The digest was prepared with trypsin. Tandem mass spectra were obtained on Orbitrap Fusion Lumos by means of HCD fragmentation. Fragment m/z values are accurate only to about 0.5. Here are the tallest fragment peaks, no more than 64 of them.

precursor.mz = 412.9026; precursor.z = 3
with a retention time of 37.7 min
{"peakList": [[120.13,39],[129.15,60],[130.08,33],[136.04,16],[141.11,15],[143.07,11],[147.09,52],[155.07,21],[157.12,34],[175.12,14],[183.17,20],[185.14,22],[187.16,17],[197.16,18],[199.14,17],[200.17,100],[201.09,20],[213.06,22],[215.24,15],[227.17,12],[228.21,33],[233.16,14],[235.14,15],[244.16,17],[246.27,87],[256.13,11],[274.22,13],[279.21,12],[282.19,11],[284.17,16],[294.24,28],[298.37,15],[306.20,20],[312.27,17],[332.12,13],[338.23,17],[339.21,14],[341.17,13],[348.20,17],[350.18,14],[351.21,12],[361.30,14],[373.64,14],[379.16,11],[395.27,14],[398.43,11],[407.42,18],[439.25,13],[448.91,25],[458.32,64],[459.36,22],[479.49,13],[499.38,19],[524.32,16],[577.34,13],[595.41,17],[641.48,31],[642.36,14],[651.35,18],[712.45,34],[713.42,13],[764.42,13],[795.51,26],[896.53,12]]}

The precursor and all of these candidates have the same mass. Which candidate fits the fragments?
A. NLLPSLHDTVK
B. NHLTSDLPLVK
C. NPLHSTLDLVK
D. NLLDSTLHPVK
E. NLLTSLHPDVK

The answer is E, NLLTSLHPDVK.

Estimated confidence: confident, 99%
Peak annotations: 147.09 y1 | 246.27 y2 | 361.30 y3 | 458.32 y4 | 595.41 y5 | 298.37 y5^2+ | 795.51 y7 | 398.43 y7^2+ | 896.53 y8 | 448.91 y8^2+ | 228.21 b2 | 129.15 y1-18 | 200.17 a2 | 459.36 y4 isotope